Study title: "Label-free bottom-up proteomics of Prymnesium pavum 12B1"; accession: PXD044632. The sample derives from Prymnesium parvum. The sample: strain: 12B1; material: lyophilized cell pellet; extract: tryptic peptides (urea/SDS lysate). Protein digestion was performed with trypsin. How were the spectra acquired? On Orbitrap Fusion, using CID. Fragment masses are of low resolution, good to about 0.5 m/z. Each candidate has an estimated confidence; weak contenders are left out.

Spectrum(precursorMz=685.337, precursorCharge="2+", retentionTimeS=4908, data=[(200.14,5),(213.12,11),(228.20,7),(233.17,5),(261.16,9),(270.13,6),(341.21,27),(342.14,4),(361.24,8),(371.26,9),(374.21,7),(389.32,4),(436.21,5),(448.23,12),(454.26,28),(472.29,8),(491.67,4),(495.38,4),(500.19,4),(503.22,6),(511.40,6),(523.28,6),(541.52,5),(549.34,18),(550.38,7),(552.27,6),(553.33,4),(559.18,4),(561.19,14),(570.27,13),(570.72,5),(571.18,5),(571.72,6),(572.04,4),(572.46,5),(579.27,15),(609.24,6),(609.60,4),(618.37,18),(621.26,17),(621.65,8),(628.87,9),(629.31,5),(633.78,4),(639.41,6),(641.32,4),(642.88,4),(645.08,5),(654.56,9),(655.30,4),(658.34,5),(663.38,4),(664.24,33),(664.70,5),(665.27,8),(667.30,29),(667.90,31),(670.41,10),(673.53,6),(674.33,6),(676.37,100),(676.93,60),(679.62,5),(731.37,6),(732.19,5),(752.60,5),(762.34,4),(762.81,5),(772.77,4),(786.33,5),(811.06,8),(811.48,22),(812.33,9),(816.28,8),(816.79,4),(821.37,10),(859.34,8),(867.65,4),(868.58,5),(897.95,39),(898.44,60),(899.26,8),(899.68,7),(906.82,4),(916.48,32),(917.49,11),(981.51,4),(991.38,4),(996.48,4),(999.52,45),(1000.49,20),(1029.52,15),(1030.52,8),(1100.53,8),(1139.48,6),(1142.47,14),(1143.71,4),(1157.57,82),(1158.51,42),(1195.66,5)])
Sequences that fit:
* LVGTTSFDTSWR - 0.99
Chemical formula: C61H92N16O20
Intensity explained: 48%
Cleavages seen: 11 of 11
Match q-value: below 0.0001
Protein match: Pre-mRNA processing factor 4 (PRP4)-like domain-containing protein (AB1Y20_019337, A0AB34JU43)
Protein's organism: Prymnesium parvum
Stretches of unproven order: none
Annotation:
| m/z | ion |
|---|---|
| 213.12 | b2 |
| 270.13 | b3 |
| 361.24 | y2 |
| 371.26 | b4 |
| 448.23 | y3 |
| 454.26 | b5-H2O |
| 472.29 | b5 |
| 549.34 | y4 |
| 550.38 | y4 iso1 |
| 570.27 | y10-H2O^2 |
| 579.27 | y10^2 |
| 628.87 | y11^2 |
| 664.24 | y5 |
| 676.37 | precursor-H2O^2 |
| 811.48 | y6 |
| 812.33 | y6 iso1 |
| 821.37 | b8 |
| 898.44 | y7 |
| 899.26 | y7 iso1 |
| 999.52 | y8 |
| 1000.49 | y8 iso1 |
| 1100.53 | y9 |
| 1139.48 | y10-H2O |
| 1157.57 | y10 |
| 1158.51 | y10 iso1 |
| 1195.66 | b11 |